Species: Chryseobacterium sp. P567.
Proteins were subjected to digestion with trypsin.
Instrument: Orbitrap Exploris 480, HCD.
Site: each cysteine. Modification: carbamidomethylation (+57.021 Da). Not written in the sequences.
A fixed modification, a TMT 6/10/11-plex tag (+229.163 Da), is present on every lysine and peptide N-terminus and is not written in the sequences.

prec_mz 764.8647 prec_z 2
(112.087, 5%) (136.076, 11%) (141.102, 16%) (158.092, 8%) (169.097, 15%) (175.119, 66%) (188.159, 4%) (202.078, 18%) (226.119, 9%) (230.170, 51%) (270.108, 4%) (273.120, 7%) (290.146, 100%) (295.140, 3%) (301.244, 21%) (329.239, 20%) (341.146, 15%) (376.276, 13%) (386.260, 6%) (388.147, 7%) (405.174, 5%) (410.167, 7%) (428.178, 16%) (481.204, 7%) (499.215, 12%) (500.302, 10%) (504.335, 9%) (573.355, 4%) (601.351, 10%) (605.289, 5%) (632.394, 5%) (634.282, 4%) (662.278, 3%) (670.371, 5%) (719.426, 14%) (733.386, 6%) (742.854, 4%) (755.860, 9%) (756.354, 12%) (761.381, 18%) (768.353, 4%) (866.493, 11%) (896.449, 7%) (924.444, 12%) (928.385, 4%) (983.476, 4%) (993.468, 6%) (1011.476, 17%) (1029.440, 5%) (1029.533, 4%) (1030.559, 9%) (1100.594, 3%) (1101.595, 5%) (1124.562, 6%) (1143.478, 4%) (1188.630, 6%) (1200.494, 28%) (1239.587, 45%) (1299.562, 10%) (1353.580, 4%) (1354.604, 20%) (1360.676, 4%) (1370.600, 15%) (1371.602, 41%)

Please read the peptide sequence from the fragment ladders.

Converting the precursor at m/z 764.8647 (2+) to neutral mass gives 1527.715 Da.

y-ion ladder, read starting at the C-terminus, from H2O plus a proton (19.018):
y1 175.119: +156.101 = R
y2 290.146: +115.027 = D
y3 405.174: +115.028 = D
y5 605.289: +200.115 = a gap that could be L/I + S, or T + V
y6 768.353: +163.064 = Y
y7 928.385: +160.032 = C(+57.02)
y8 1029.440: +101.055 = T
y9 1143.478: +114.038 = N
y10 1200.494: +57.016 = G
Intact peptide (MH+) less the final y ion: 328.23 = V with the terminal +229.16

The b series goes from the N-terminus, and its starting value is a proton (1.007):
b1 329.239: +328.232 = V with the terminal +229.16
b2 386.260: +57.021 = G
b3 500.302: +114.042 = N
b4 601.351: +101.049 = T
b5 761.381: +160.030 = C(+57.02)
b6 924.444: +163.063 = Y
b7 1011.476: +87.032 = S
b8 1124.562: +113.086 = L/I
b9 1239.587: +115.025 = D
b10 1354.604: +115.017 = D
Delta mass, final b ion to full peptide (MH+ minus water): 156.11 = R

Match: VGNTCYSIDDR, calculated mass 1527.719 Da. Caveat: nothing in these steps tells L from I.

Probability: 99%
Annotation:
ion	m/z
imm. R-NH3	112.087
imm. Y	136.076
y1-NH3	158.092
y1	175.119
whole tag	230.170
y2-NH3	273.120
y2	290.146
a1	301.244
b1	329.239
b2	386.260
y3-NH3	388.147
y3	405.174
b3	500.302
a4	573.355
b4	601.351
y5	605.289
a5	733.386
precursor-H2O^2+	755.860
precursor-NH3^2+	756.354
b5	761.381
y6	768.353
a6	896.449
b6	924.444
y7	928.385
a7	983.476
b7-H2O	993.468
b7	1011.476
y8	1029.440
b8	1124.562
y9	1143.478
y10	1200.494
b9	1239.587
b10	1354.604